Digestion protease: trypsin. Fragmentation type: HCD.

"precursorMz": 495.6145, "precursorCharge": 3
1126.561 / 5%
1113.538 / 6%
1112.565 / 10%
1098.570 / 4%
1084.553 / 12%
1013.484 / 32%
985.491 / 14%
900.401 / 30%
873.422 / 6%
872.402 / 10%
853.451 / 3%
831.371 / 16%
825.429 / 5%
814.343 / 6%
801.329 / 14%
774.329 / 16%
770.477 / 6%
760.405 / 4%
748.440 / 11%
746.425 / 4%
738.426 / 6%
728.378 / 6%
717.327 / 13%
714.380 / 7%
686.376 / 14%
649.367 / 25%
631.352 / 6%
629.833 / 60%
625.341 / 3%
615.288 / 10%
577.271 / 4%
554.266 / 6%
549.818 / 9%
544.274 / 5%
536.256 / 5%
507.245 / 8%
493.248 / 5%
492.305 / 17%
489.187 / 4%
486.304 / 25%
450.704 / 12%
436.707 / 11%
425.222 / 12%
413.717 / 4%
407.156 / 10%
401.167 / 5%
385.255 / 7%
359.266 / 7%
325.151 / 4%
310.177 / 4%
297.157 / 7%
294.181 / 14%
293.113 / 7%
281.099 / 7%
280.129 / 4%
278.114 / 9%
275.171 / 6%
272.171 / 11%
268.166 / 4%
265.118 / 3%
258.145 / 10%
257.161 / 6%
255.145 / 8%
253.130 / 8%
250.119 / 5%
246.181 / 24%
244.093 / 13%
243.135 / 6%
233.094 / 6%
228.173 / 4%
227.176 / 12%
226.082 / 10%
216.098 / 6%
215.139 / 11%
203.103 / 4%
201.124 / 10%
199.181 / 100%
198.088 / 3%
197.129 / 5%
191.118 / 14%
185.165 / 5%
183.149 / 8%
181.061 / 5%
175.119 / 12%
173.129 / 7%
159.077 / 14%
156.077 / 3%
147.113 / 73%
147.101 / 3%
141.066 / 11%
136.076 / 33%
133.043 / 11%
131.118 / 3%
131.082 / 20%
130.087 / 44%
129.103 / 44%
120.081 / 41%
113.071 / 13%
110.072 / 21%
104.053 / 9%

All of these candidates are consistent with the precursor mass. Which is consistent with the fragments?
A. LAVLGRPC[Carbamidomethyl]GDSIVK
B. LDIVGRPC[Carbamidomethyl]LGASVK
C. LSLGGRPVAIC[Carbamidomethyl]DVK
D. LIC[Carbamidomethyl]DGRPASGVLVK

The answer is D, LIC[Carbamidomethyl]DGRPASGVLVK. b and y ions matched in the spectrum: 5 for A, 3 for B, 4 for C and 10 for D.

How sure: almost certain
Peak identities: a2 = 199.18; y1 = 147.11; y12++ = 629.83; y1-NH3 = 130.09; y1-H2O = 129.10; y2 = 246.18; y10++ = 492.31; y13++ = 686.38; b2 = 227.18; immonium C(cam) = 133.04; y11++ = 549.82; y3 = 359.27; int(ASG) = 216.10; y8 = 770.48; b11 = 1126.56; int(C[Carbamidomethyl]DGR) = 489.19; a11 = 1098.57; int(ASG-H2O) = 198.09